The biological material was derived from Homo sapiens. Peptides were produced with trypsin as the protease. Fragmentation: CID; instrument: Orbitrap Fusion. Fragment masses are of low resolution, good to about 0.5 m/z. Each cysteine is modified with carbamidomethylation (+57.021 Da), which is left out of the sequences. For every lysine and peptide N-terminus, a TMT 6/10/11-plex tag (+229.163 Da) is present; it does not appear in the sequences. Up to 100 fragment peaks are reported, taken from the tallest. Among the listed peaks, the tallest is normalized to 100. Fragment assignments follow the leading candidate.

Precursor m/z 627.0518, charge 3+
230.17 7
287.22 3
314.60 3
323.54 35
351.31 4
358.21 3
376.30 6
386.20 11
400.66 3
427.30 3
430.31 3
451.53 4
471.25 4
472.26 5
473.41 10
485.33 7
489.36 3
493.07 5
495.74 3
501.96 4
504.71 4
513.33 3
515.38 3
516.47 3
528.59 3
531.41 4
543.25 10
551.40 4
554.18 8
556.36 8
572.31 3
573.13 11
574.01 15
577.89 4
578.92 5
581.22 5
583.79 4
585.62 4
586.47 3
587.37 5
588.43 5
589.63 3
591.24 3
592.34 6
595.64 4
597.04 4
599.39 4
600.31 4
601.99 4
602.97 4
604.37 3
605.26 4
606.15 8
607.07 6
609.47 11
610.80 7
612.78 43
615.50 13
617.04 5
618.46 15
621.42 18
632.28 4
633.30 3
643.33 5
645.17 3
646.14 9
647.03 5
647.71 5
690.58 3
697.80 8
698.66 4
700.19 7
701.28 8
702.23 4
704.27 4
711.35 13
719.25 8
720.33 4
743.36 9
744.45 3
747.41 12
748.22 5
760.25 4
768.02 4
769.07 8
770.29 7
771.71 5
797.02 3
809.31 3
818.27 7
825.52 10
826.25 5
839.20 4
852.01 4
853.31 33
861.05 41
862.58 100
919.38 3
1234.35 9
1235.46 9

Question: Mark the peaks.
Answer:
y3++ +LKR: 323.54
y11++: 747.41
b1+ +G: 287.22
b2+ +V: 386.20
b3+ +V: 485.33
b4+ +F: 632.28
b12++: 853.31
y4-NH3+: 743.36
y9-H2O++: 615.50
b5-H2O+: 701.28
prec-H2O+++: 621.42
b5-H2O+ isotope: 702.23
y4-NH3+ isotope: 744.45

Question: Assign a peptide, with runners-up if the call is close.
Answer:
1. GVVFSVTTVDLKR (secure)

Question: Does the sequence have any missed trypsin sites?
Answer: 1 missed: after K12.